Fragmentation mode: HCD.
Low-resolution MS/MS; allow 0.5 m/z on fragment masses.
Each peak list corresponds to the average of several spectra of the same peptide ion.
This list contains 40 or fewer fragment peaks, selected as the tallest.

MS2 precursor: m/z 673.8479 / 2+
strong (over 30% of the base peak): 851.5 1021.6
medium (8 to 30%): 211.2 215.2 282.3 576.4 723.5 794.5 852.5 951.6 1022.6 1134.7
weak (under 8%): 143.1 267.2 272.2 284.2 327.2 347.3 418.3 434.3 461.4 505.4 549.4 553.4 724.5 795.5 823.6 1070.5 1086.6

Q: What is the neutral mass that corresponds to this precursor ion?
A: 1345.681 Da [(m/z − 1.00728) × 2].

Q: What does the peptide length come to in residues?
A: Residues: 13.

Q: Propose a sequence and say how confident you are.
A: DPIAVGAFAAMQR
Match confidence: confident, 99%
Other candidates: nothing close

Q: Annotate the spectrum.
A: 434.3 (y3) | 505.4 (y4) | 576.4 (y5) | 723.5 (y6) | 794.5 (y7) | 851.5 (y8) | 1021.6 (y10) | 1134.7 (y11) | 553.4 (b6) | 724.5 (y6 iso1) | 795.5 (y7 iso1) | 852.5 (y8 iso1) | 1022.6 (y10 iso1)

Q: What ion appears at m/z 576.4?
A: You are looking at y5 at m/z 576.4, which corresponds to the last 5 residues (AAMQR), charge 1+.

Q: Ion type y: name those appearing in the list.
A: y3, y4, y5, y6, y7, y8, y10 and y11.

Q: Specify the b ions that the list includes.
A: b6.